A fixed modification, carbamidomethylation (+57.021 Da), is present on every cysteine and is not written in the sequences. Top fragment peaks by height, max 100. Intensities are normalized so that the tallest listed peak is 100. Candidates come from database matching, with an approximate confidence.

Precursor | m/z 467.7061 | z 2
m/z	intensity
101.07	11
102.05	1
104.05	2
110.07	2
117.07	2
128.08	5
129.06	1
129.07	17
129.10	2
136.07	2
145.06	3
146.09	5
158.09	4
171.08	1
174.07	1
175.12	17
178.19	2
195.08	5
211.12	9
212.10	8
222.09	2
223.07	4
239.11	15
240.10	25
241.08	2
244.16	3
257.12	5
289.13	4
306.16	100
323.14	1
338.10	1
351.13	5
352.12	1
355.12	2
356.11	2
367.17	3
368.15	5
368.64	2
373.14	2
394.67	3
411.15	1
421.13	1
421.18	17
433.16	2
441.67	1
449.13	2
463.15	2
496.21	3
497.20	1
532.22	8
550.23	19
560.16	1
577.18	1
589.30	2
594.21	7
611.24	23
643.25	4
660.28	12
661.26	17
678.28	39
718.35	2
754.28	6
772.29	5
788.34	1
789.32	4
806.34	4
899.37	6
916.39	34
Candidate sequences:
1. QQQEDMR	0.99
Mods: none
Molecular formula: C35H59N13O15S
Intensity explained: 67%
Cleavages seen: 6 of 6
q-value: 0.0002
Observed mass: 933.398 Da
Order not fixed by the main ion series: none
What each peak is: 175.12: y1 +R; 306.16: y2 +M; 421.18: y3 +D; 550.23: y4 +E; 678.28: y5 +Q; 806.34: y6 +Q; 257.12: b2 +QQ; 158.09: y1-NH3; 289.13: y2-NH3; 532.22: y4-H2O; 660.28: y5-H2O; 661.26: y5-NH3; 788.34: y6-H2O; 789.32: y6-NH3; 394.67: y6-H2O++; 239.11: b2-H2O; 240.10: b2-NH3; 367.17: b3-H2O; 368.15: b3-NH3; 496.21: b4-H2O; 497.20: b4-NH3; 611.24: b5-H2O; 101.07: a1; 355.12: internal QED-H2O; 373.14: internal QED; 102.05: imm(E); 104.05: imm(M)

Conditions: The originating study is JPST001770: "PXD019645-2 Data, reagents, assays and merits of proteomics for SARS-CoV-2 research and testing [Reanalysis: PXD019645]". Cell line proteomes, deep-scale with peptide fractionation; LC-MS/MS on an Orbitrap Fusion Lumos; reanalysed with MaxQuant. The proteins were cleaved with trypsin. Instrument of acquisition: Orbitrap Fusion Lumos.